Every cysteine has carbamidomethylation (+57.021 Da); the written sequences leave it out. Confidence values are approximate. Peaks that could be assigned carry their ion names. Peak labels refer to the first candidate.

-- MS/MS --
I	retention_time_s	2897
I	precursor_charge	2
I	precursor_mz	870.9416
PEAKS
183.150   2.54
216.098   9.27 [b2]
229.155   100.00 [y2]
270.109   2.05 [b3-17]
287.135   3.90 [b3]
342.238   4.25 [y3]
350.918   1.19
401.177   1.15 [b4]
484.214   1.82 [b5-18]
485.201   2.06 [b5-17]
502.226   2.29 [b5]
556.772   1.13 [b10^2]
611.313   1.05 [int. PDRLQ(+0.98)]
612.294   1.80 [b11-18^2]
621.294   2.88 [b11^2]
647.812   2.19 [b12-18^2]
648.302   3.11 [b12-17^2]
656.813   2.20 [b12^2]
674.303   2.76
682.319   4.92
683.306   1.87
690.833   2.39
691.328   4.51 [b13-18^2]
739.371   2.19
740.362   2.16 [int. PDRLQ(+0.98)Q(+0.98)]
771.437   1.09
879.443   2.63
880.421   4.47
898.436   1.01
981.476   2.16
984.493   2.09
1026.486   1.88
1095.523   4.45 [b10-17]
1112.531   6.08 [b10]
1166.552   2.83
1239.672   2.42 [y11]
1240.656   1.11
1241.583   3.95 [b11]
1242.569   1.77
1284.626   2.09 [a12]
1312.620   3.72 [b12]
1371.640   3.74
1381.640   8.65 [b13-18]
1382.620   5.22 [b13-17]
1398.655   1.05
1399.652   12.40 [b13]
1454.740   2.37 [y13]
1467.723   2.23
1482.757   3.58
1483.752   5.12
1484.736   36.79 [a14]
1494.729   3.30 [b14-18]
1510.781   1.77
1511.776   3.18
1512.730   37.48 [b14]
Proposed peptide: TNANTPDRLQ(+0.98)Q(+0.98)ASLPL (75%)
Observed mass: 1739.869 Da

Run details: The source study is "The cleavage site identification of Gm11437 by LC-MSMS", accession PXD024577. Source species: Mus musculus. Experimental condition: strain: Sf9 cells; material: purified protein from culture medium (gel band); genotype: expression of mouse Gm11437-FLAG-His; extract: in-gel digestion. Proteolytic enzyme: chymotrypsin. Acquisition instrument: Q Exactive.